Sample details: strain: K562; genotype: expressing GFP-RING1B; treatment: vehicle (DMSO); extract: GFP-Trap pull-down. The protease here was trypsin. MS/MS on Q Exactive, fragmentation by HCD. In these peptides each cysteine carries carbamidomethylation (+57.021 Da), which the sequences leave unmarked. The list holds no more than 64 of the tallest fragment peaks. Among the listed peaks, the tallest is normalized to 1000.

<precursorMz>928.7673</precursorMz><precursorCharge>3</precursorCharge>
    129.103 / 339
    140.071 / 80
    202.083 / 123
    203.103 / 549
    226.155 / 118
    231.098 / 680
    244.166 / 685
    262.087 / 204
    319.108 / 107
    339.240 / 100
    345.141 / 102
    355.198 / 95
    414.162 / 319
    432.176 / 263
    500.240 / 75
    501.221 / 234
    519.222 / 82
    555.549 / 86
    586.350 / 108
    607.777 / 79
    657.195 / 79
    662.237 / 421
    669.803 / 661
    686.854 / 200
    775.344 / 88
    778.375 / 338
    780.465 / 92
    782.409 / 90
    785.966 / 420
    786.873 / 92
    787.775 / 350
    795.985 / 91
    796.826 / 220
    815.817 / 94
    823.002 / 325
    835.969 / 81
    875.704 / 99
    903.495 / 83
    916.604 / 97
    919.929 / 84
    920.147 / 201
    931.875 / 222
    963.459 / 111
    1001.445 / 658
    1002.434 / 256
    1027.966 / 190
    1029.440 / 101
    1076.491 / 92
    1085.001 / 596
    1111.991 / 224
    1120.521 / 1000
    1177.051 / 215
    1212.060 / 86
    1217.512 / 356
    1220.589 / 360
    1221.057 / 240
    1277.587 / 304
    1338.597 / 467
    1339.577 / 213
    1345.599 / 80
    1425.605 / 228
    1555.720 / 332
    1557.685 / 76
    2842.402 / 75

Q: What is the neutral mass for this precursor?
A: The neutral mass is 2783.280 Da, from (m/z − 1.00728) × 3.

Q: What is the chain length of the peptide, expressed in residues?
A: Its length is 25 residues.

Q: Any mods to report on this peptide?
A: Nope.

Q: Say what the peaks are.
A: y2 +PK = 244.166, y7 = 775.344, y9 +PE = 1001.445, y9^2 = 501.221, y11 +SE = 1217.512, y12 +K = 1345.599, y14 +PI = 1555.720, y14^2 = 778.375, y17^2 +NQQ = 963.459, y18^2 +E = 1027.966, y19^2 +N = 1085.001, y20^2 +A = 1120.521, y21^2 +L = 1177.051, y22^2 +S = 1220.589, y23^2 +N = 1277.587, b2 +TE = 231.098, b3 +N = 345.141, b4 +S = 432.176, y1-H2O = 129.103, y2-H2O = 226.155, y3-H2O = 355.198, y19-NH3^2 = 1076.491, y20-NH3^2 = 1111.991, y22-NH3^2 = 1212.060, b4-H2O = 414.162, a2 = 203.103, int. NS = 202.083, int. PIK = 339.240

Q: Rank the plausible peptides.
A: TENSLANENQQPIKSEPESEGEEPK
Est. probability: 99%
Next best: none